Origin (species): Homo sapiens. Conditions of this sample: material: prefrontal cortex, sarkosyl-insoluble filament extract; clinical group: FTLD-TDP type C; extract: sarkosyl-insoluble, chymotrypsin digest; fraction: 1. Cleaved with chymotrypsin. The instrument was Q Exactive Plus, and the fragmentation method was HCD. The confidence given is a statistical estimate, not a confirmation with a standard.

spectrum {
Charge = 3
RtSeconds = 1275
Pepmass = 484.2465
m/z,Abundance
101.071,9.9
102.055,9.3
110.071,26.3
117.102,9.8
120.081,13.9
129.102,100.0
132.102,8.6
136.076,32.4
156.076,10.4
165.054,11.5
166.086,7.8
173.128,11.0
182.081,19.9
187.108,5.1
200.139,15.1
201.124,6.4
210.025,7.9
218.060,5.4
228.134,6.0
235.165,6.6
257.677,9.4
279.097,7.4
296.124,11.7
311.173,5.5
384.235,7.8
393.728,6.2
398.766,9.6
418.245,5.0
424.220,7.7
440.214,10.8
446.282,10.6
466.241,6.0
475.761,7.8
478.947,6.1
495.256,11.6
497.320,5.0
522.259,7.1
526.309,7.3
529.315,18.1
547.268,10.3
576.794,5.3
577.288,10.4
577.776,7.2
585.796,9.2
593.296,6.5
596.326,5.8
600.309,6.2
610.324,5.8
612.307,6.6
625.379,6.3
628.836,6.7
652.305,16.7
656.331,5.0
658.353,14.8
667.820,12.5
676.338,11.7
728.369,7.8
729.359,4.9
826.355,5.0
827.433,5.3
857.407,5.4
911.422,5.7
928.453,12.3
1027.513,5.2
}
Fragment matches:
136.076 → imm Y
182.081 → y1
200.139 → a2
667.820 → y11-NH3++
296.124 → y2
676.338 → y11++
495.256 → y4
101.071 → imm Q
102.055 → imm E
384.235 → b3
424.220 → y3
279.097 → y2-NH3
526.309 → int(QRLQ)
612.307 → y10++
625.379 → b5
228.134 → b2
827.433 → b7
1027.513 → b9
497.320 → b4
826.355 → y7
Ranked matches:
* VQRLQSDEAKNY - almost certain
Molecular formula: C61H99N19O22
Theoretical neutral mass: 1449.7212 Da
Error: -2.4 ppm
Bond coverage: 10 of 11
Precursor neutral mass: 1449.718 Da
Order taken from the database: S6-D7